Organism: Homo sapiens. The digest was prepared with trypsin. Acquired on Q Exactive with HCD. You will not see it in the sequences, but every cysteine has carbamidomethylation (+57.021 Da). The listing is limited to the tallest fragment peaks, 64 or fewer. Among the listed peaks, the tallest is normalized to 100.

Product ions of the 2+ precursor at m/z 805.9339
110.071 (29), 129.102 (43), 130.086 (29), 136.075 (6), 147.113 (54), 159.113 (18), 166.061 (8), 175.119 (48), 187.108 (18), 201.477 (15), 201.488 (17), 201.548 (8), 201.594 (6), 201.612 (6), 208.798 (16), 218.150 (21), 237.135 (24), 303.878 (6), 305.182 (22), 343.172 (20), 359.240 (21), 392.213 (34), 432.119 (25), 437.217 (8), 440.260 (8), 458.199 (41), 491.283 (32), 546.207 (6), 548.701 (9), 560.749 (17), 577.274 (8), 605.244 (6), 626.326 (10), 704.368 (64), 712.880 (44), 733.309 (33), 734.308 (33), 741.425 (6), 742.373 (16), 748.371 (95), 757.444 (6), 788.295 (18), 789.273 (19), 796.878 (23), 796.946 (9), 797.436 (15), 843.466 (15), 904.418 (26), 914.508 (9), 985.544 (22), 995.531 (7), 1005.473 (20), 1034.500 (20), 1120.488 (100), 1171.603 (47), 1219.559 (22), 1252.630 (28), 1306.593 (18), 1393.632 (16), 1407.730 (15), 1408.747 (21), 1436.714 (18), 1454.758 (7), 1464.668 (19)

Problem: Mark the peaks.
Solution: 175.12 [y1], 359.24 [y3], 843.47 [y8], 914.51 [y9], 985.54 [y10], 1171.60 [y12], 712.88 [y14^2+], 187.11 [b2], 440.26 [b4], 626.33 [b6], 995.53 [b11], 1252.63 [b13], 1407.73 [y14-NH3], 704.37 [y14-NH3^2+], 159.11 [a2], 343.17 [int. RGE]

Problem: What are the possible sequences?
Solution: SVPRGEAAGAVQELAR (confidence 99%)

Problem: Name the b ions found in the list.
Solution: b2, b4, b6, b11 and b13.